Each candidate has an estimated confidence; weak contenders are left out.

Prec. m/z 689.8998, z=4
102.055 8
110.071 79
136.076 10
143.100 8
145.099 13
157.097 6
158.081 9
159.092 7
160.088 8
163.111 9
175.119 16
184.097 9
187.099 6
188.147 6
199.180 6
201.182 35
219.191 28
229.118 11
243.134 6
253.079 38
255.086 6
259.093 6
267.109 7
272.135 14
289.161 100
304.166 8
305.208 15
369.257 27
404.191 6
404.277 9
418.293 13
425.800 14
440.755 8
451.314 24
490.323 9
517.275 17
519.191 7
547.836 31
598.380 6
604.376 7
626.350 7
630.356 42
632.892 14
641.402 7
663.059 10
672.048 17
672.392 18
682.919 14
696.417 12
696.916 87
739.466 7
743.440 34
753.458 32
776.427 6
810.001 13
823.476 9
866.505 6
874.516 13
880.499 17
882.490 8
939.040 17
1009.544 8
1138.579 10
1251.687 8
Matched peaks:
102.055,immonium E
110.071,immonium H
175.119,y1
229.118,internal DL
243.134,internal IE
259.093,internal EE
267.109,internal EH
272.135,y2-NH3
289.161,y2
369.257,b1^2
404.191,y3
425.800,b2^2
440.755,y7^2
490.323,b3^2
517.275,y4
547.836,b4^2
604.376,b5^2
626.350,y10^2
630.356,y5
632.892,b6^2
672.048,b12^3
696.916,b7^2
743.440,y6
753.458,b8^2
810.001,b9^2
823.476,b16^3
874.516,b10^2
880.499,y7
939.040,b11^2
1009.544,y8
1138.579,y9
1251.687,y10
Peptide: (+304.21)-K(+304.21)IEDLGQILEEHLILDNR
Chance of being right: 99%
Molecular formula: C108[13C]14H206N32[15N]2O37
Calculated mass: 2755.5694 Da
Error: +0.3 ppm
Backbone bonds with an ion: 17 of 17
Protein: Spectrin alpha chain (C7M84_018870, A0A3R7LUE4)
Protein positions: 2206-2223
Measured neutral mass: 2755.570 Da
Order not fixed by the main ion series: none

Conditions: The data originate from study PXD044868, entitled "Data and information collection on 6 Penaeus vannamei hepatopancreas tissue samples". The sample comes from Penaeus vannamei. Experimental condition: material: hepatopancreas; treatment: white spot syndrome virus infection; time: 12 h post infection. The protein sample was treated with trypsin for digestion. Run on Q Exactive HF.